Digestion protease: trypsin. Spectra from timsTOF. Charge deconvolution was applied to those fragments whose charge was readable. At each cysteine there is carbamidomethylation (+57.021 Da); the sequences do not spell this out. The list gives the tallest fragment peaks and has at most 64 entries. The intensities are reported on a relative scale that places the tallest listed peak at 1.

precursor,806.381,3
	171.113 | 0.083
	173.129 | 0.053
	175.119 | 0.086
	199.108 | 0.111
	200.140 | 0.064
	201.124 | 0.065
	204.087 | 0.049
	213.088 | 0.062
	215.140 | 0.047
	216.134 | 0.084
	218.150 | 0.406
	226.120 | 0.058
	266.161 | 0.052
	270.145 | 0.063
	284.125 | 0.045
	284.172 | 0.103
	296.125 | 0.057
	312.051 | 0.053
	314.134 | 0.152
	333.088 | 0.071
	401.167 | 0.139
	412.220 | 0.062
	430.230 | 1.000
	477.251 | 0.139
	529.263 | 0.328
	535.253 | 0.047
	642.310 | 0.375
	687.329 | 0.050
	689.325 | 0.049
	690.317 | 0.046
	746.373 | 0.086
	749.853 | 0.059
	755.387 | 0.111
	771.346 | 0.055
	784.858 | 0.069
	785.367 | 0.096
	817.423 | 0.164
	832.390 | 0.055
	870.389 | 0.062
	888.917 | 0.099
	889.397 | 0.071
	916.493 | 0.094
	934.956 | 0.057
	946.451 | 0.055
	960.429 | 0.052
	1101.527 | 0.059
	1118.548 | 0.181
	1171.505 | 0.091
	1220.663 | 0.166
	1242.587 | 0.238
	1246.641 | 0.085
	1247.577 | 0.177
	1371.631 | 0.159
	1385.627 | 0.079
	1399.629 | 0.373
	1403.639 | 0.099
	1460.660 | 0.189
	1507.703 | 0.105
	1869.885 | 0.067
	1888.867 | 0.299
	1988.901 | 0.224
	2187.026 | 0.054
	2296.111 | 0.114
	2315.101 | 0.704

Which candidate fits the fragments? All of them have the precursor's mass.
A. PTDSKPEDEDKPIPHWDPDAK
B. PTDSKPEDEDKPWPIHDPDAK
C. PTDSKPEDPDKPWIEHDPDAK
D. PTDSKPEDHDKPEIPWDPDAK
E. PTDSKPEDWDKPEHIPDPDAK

The answer is PTDSKPEDWDKPEHIPDPDAK, option E. Matched b and y ions: 8 for A, 8 for B, 8 for C, 8 for D and 12 for E.

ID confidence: 99%
Explained peaks: y2+ at 218.150, y4+ at 430.230, y6+ at 642.310, y7+ at 755.387, y10+ at 1118.548, y11+ at 1246.641, y16+ at 1888.867, b2+ at 199.108, b3+ at 314.134, b4+ at 401.167, b5+ at 529.263, b8+ at 870.389, y2-H2O+ at 200.140, y2-NH3+ at 201.124, y4-H2O+ at 412.220, y10-NH3+ at 1101.527, b3-H2O+ at 296.125, a2+ at 171.113, int(PD) at 213.088, int(SK) at 216.134, int(PDA) at 284.125, int(PEHIPD) at 689.325